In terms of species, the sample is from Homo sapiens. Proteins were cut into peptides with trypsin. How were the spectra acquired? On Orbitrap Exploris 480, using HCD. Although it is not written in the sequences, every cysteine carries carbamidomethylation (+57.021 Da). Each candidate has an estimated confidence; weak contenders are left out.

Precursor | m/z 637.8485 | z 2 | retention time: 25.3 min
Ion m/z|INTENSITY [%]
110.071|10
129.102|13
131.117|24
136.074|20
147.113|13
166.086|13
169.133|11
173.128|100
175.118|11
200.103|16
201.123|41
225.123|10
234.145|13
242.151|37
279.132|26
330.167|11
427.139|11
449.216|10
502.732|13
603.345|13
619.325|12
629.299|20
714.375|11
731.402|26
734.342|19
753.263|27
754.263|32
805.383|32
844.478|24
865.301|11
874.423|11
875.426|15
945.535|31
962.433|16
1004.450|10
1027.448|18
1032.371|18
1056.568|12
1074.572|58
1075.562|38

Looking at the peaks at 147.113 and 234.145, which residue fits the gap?
The interval measures 87.032 and matches serine (S), residue mass 87.032.

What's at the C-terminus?
It is lysine (K).

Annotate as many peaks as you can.
129.102 y1-H2O, 147.113 y1, 173.128 a2, 201.123 b2, 234.145 y2, 242.151 int. LQ, 330.167 b3, 603.345 y5, 714.375 y6-NH3, 731.402 y6, 844.478 y7, 945.535 y8, 1056.568 y9-H2O, 1074.572 y9

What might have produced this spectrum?
TVETLQQQLSK
P(correct): 99%

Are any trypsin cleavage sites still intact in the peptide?
Count: 0.

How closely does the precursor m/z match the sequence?
Expected m/z 637.8512; deviation -4.2 ppm.

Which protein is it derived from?
GRIP and coiled-coil domain-containing protein 2 (GCC2, Q8IWJ2), residues 1457 to 1467.

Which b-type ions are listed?
b2 and b3.